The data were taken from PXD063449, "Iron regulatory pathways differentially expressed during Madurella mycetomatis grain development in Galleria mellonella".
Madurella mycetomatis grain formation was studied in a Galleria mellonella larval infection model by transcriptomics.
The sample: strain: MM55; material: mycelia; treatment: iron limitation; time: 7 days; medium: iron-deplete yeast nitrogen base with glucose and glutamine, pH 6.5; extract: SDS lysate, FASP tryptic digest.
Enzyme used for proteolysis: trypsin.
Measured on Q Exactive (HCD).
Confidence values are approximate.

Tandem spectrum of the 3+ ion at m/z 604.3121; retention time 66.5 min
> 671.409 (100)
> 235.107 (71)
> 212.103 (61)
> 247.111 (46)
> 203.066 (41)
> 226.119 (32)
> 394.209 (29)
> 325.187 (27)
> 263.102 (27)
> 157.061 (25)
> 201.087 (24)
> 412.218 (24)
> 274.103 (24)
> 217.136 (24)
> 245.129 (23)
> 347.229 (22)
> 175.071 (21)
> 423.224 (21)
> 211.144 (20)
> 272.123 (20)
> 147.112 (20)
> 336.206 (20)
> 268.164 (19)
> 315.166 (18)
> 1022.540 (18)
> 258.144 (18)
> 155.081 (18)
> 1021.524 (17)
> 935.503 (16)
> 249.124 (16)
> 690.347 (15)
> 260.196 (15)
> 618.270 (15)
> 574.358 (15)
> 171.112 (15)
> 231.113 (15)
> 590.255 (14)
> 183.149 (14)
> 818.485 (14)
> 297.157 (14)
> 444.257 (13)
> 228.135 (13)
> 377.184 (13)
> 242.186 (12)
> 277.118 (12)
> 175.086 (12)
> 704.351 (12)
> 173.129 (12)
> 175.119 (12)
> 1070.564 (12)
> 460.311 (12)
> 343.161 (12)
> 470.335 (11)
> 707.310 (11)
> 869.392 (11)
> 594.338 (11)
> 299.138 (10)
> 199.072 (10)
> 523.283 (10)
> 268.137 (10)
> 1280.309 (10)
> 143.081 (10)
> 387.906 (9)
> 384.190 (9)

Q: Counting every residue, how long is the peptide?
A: A total of 16 residues.

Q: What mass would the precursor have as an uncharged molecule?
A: 1809.914 Da [(m/z − 1.00728) × 3].

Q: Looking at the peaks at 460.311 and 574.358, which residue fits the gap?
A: Delta = 114.047; match: asparagine (N) (residue mass 114.043).

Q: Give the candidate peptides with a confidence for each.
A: {"DFIKDASSEFPNLSIK": "99%"}

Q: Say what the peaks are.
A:
* 147.11 = y1+
* 260.20 = y2+
* 347.23 = y3+
* 460.31 = y4+
* 574.36 = y5+
* 671.41 = y6+
* 336.21 = y6++
* 818.49 = y7+
* 263.10 = b2+
* 690.35 = b6+
* 242.19 = y2-H2O+
* 235.11 = a2+
* 274.10 = int DAS
* 315.17 = int KDA
* 325.19 = int PNL
* 412.22 = int PNLS